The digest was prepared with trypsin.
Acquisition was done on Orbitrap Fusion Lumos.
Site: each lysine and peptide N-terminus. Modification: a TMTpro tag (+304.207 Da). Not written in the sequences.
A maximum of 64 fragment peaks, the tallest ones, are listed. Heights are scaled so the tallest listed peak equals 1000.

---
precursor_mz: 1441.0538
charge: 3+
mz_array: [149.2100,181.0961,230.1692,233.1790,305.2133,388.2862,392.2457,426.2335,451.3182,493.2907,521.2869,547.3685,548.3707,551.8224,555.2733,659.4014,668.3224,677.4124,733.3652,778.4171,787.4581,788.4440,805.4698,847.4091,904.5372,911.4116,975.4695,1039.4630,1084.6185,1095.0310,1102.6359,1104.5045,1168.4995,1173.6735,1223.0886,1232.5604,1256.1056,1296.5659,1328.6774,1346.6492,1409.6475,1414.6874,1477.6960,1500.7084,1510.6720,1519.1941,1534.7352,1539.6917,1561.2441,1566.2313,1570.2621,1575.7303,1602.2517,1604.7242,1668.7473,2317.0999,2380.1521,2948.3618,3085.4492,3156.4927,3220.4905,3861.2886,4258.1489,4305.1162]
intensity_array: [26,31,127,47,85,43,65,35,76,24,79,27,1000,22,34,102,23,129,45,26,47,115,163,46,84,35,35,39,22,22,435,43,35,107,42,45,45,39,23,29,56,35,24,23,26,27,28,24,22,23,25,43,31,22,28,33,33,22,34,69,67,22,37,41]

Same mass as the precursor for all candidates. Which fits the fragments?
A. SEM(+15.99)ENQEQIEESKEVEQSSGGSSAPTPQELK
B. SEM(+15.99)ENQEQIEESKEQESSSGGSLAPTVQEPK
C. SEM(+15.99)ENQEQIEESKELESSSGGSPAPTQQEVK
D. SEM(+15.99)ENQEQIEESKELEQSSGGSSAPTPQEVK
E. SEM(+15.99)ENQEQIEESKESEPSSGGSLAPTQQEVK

Chosen: B (SEM(+15.99)ENQEQIEESKEQESSSGGSLAPTVQEPK). Matched b and y ion counts: 9 for A, 17 for B, 9 for C, 13 for D and 10 for E.

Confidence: 99%
Annotated peaks: 305.2133 [cleaved tag]; 392.2457 [b1]; 426.2335 [PTVQ internal]; 451.3182 [y1]; 493.2907 [a2]; 521.2869 [b2]; 548.3707 [y2]; 551.8224 [y7^2]; 555.2733 [PTVQE internal]; 659.4014 [y3-H2O]; 668.3224 [b3]; 677.4124 [y3]; 733.3652 [b4-CH4SO]; 787.4581 [y4-H2O]; 788.4440 [y4-NH3]; 805.4698 [y4]; 847.4091 [b5-CH4SO]; 904.5372 [y5]; 911.4116 [b5]; 975.4695 [b6-CH4SO]; 1039.4630 [b6]; 1084.6185 [y7-H2O]; 1102.6359 [y7]; 1104.5045 [b7-CH4SO]; 1168.4995 [b7]; 1173.6735 [y8]; 1232.5604 [b8-CH4SO]; 1296.5659 [b8]; 1409.6475 [b9]; 1566.2313 [b23-NH3^2]; 2380.1521 [b15-CH4SO]; 2948.3618 [b21]